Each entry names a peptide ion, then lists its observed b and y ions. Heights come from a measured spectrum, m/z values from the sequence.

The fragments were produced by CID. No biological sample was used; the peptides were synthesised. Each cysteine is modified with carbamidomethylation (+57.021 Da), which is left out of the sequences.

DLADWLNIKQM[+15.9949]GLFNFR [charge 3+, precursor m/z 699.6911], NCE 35
229.12;92 = b2, 292.15;5 = y4²⁺, 300.16;70 = b3, 322.19;36 = y2, 377.21;3 = y6²⁺
415.18;93 = b4, 436.23;54 = y3, 450.72;37 = y7²⁺, 514.75;97 = y8²⁺, 535.29;21 = b9²⁺
578.80;389 = y9²⁺, 583.30;308 = y4, 599.32;67 = b10²⁺, 601.26;214 = b5, 635.34;231 = y10²⁺
672.83;199 = b11²⁺, 692.36;441 = y11²⁺, 696.38;5 = y5, 714.35;141 = b6, 748.91;722 = y12²⁺
753.40;144 = y6, 757.89;68 = b13²⁺, 828.39;59 = b7, 831.42;44 = b14²⁺, 841.95;476 = y13²⁺
888.44;25 = b15²⁺, 899.46;745 = y14²⁺, 900.44;292 = y7, 934.98;1000 = y15²⁺, 941.47;208 = b8
961.98;20 = b16²⁺, 991.52;10 = y16²⁺, 1028.50;30 = y8, 1069.57;18 = b9, 1156.59;12 = y9
1197.63;11 = b10, 1269.68;1 = y10, 1344.66;3 = b11, 1383.72;1 = y11, 1401.68;2 = b12
1514.77;1 = b13

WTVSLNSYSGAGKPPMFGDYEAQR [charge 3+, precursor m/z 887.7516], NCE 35
288.13;20 = b2, 303.18;2 = y2, 333.66;1 = y5²⁺, 374.21;15 = y3, 387.20;7 = b3
391.18;1 = y6²⁺, 419.69;1 = y7²⁺, 474.23;13 = b4, 493.22;4 = y8²⁺, 503.26;11 = y4
558.74;3 = y9²⁺, 587.32;15 = b5, 607.27;18 = y10²⁺, 655.80;1000 = y11²⁺, 666.32;78 = y5
701.36;18 = b6, 719.84;88 = y12²⁺, 724.86;19 = b14²⁺, 748.35;170 = y13²⁺, 773.39;6 = b15²⁺
781.35;17 = y6, 783.87;62 = y14²⁺, 788.39;16 = b7, 812.38;176 = y15²⁺, 838.37;100 = y7
838.91;100 = b16²⁺, 912.44;11 = b17²⁺, 940.95;7 = b18²⁺, 951.46;16 = b8, 980.95;304 = y18²⁺
985.44;87 = y8, 1038.49;776 = b9, 1080.00;4 = b20²⁺, 1094.51;255 = y20²⁺, 1095.51;19 = b10
1116.48;17 = y9, 1144.52;11 = b21²⁺, 1166.55;31 = b11, 1180.04;22 = b22²⁺, 1213.53;51 = y10
1223.57;20 = b12, 1238.08;153 = y23²⁺, 1310.58;230 = y11, 1351.66;239 = b13, 1438.68;3 = y12
1448.72;2 = b14, 1495.70;4 = y13, 1566.74;1 = y14, 1623.76;1 = y15, 1676.81;2 = b16
1710.79;1 = y16

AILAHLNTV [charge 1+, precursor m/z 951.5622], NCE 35
298.21;11 = b3, 333.18;2 = y3, 369.25;17 = b4, 446.26;7 = y4, 506.31;490 = b5
583.32;359 = y5, 619.39;1000 = b6, 654.36;212 = y6, 733.44;548 = b7, 767.44;212 = y7
834.48;632 = b8, 880.53;11 = y8

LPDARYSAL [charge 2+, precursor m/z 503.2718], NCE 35
203.14;19 = y2, 211.14;28 = b2, 277.16;6 = b5²⁺, 290.17;3 = y3, 305.17;2 = y5²⁺
326.17;19 = b3, 358.69;5 = b6²⁺, 397.21;6 = b4, 398.20;10 = y7²⁺, 402.21;17 = b7²⁺
437.72;171 = b8²⁺, 446.73;1000 = y8²⁺, 453.23;26 = y4, 553.31;22 = b5, 609.34;13 = y5
680.37;40 = y6, 716.37;13 = b6, 795.40;164 = y7, 803.40;28 = b7, 874.44;58 = b8
892.45;79 = y8

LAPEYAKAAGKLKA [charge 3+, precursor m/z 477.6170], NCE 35
166.12;1 = y3²⁺, 185.13;103 = b2, 218.15;104 = y2, 230.17;2 = y4²⁺, 282.18;2 = b3
294.20;5 = y6²⁺, 329.72;14 = y7²⁺, 331.23;5 = y3, 387.21;14 = b7²⁺, 411.22;16 = b4
422.73;11 = b8²⁺, 429.28;20 = y9²⁺, 458.25;31 = b9²⁺, 459.33;74 = y4, 486.76;2 = b10²⁺
510.81;15 = y10²⁺, 516.35;20 = y5, 550.81;7 = b11²⁺, 574.29;18 = b5, 575.33;20 = y11²⁺
587.39;14 = y6, 607.35;6 = b12²⁺, 623.86;1000 = y12²⁺, 645.32;4 = b6, 658.42;28 = y7
659.38;75 = y13²⁺, 773.42;3 = b7, 786.52;2 = y8, 844.46;2 = b8, 857.56;2 = y9
915.49;1 = b9

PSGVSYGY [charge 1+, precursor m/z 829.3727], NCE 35
239.10;43 = y2, 242.11;100 = b3, 341.18;1000 = b4, 402.17;206 = y3, 428.21;749 = b5
489.20;307 = y4, 588.27;100 = y5, 591.28;875 = b6, 645.29;263 = y6, 648.30;617 = b7
732.32;167 = y7